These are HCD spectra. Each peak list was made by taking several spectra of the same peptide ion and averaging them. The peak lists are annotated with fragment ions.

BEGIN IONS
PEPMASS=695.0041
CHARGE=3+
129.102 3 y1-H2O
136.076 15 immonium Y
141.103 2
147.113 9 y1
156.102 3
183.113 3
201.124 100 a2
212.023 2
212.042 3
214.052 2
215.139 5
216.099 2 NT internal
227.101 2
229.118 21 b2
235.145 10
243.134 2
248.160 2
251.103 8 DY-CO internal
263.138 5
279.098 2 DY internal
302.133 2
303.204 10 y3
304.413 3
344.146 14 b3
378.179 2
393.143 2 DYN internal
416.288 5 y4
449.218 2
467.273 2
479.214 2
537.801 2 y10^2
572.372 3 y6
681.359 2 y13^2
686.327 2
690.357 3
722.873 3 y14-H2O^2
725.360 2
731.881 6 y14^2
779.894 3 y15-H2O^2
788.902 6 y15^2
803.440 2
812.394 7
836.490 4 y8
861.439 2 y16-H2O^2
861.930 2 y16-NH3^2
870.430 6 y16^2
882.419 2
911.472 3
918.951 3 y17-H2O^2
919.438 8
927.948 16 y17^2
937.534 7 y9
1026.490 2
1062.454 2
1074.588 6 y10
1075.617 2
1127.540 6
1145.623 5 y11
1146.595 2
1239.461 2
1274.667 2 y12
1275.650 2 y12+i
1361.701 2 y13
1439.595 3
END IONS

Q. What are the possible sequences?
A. DIDYNTSEAHTTYGVIGVK - 0.99

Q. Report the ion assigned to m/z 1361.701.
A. You are looking at y13 at m/z 1361.701, which corresponds to the last 13 residues (SEAHTTYGVIGVK), charge 1+.

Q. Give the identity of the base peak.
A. What appears at m/z 201.124 is a2, namely the first 2 residues (DI), charge 1+, minus CO.

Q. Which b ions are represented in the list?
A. b2 and b3.